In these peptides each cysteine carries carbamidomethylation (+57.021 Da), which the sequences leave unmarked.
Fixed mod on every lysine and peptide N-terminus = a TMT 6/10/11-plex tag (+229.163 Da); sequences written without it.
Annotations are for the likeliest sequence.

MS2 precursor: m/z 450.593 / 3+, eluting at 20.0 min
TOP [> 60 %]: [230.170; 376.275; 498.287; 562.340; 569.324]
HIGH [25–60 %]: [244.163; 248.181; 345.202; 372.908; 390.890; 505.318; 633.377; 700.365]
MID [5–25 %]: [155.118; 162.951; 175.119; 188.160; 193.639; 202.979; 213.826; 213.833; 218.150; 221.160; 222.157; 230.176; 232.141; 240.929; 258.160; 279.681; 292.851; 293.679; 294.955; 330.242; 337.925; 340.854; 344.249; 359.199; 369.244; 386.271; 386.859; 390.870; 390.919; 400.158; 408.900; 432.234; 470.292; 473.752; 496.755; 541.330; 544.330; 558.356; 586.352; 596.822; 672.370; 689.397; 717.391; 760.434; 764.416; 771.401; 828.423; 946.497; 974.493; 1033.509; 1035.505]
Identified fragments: y1 +K (376.275), y2 +E (505.318), y3 +G (562.340), y4 +A (633.377), y5 +M (764.416), b1 +R (386.271), b1²⁺ (193.639), b2²⁺ +E (258.160), b3 +A (586.352), b3²⁺ (293.679), b4 +M (717.391), b4²⁺ (359.199), b7 +AGE (974.493), y3-H2O (544.330), b2-NH3 (498.287), b3-NH3 (569.324), b4-NH3 (700.365), b5-NH3 (771.401), b6-NH3 (828.423), a3 (558.356), a4 (689.397), a7 (946.497), cleaved tag (230.170)
Interpretation: REAMAGEK
Chance of being right: 99%
Formula: C51[13C]8H102N14[15N]2O17S | Intensity explained: 54% | Protein: IQ motif and SEC7 domain-containing protein 3 (Iqsec3, Q3TES0) | Location: 1028-1035 | Order not shown by the fragments: none

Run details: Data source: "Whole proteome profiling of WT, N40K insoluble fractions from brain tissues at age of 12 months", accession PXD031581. The material is from Mus musculus. The digesting enzyme was trypsin. Spectra from Q Exactive HF, fragmentation method HCD.